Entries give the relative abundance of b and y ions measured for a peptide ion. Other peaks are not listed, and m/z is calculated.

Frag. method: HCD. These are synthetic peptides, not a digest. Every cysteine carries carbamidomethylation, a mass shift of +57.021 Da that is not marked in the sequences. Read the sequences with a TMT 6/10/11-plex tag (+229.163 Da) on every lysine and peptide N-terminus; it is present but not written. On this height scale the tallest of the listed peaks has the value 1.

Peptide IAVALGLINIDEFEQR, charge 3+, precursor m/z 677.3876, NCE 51
175.119 / 0.270 y1
303.178 / 0.250 y2
343.254 / 0.380 b1
414.291 / 0.730 b2
432.220 / 0.030 y3
513.360 / 0.780 b3
579.289 / 0.080 y4
584.397 / 1.000 b4
697.481 / 0.260 b5
708.331 / 0.140 y5
754.502 / 0.530 b6
823.358 / 0.070 y6
867.586 / 0.050 b7
936.442 / 0.020 y7
1050.485 / 0.020 y8

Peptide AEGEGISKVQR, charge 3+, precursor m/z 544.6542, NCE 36
175.119 / 1.000 y1
301.207 / 0.154 b1
430.250 / 0.231 b2
487.271 / 0.154 b3
508.824 / 0.308 y7^2+
601.856 / 0.308 y9^2+
615.858 / 0.385 b8^2+
665.393 / 0.308 b9^2+
666.378 / 0.385 y10^2+
673.335 / 0.692 b5
729.422 / 0.692 b10^2+
786.419 / 0.154 b6
846.536 / 0.154 y5

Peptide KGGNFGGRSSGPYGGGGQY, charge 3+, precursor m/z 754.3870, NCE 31
182.081 / 1.000 y1
294.218 / 0.238 b1^2+
310.140 / 0.381 y2
322.728 / 0.143 b2^2+
351.239 / 0.190 b3^2+
367.161 / 0.143 y3
408.261 / 0.571 b4^2+
424.183 / 0.048 y4
481.204 / 0.095 y5
481.795 / 0.381 b5^2+
510.306 / 0.190 b6^2+
538.226 / 0.286 y6
538.816 / 0.095 b7^2+
587.428 / 0.095 b1
616.867 / 0.333 b8^2+
660.383 / 0.143 b9^2+
703.899 / 0.238 b10^2+
732.410 / 0.429 b11^2+
780.936 / 0.095 b12^2+
798.342 / 0.095 y8
862.468 / 0.524 b13^2+
890.978 / 0.333 b14^2+
919.489 / 0.286 b15^2+
948.000 / 0.429 b16^2+
976.511 / 0.667 b17^2+
1040.540 / 0.238 b18^2+

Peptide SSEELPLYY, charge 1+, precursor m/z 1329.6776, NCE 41
182.081 / 0.010 y1
317.202 / 0.220 b1
345.145 / 0.030 y2
404.234 / 0.260 b2
533.277 / 1.000 b3
662.319 / 1.000 b4
775.404 / 0.120 b5
872.456 / 0.030 b6

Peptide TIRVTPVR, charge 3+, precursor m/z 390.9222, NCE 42
175.119 / 1.000 y1
186.124 / 0.020 y3^2+
274.187 / 0.030 y2
300.705 / 0.120 b3^2+
331.218 / 0.550 b1
350.239 / 0.010 b4^2+
371.240 / 0.160 y3
400.763 / 0.080 b5^2+
420.774 / 0.010 y7^2+
444.302 / 0.220 b2
449.290 / 0.010 b6^2+
472.288 / 0.340 y4
571.356 / 0.080 y5

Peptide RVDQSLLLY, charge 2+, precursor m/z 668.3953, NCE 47
182.081 / 0.216 y1
295.165 / 0.098 y2
364.716 / 0.451 b4^2+
386.271 / 0.216 b1
408.232 / 0.883 b5^2+
464.774 / 0.255 b6^2+
485.340 / 0.078 b2
521.316 / 0.039 b7^2+
600.367 / 1.000 b3
728.425 / 0.275 b4
815.457 / 0.589 b5
928.541 / 0.294 b6
1041.625 / 0.039 b7

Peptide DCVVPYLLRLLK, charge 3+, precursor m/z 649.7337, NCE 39
345.197 / 0.375 b1
376.276 / 0.625 y1
489.360 / 0.500 y2
505.228 / 0.250 b2
602.444 / 0.625 y3
604.296 / 0.500 b3
622.918 / 0.500 y8^2+
672.452 / 0.250 y9^2+
673.379 / 0.250 b9^2+
703.365 / 1.000 b4
721.987 / 0.125 y10^2+
802.002 / 0.375 y11^2+
963.481 / 0.250 b6
1244.829 / 0.125 y8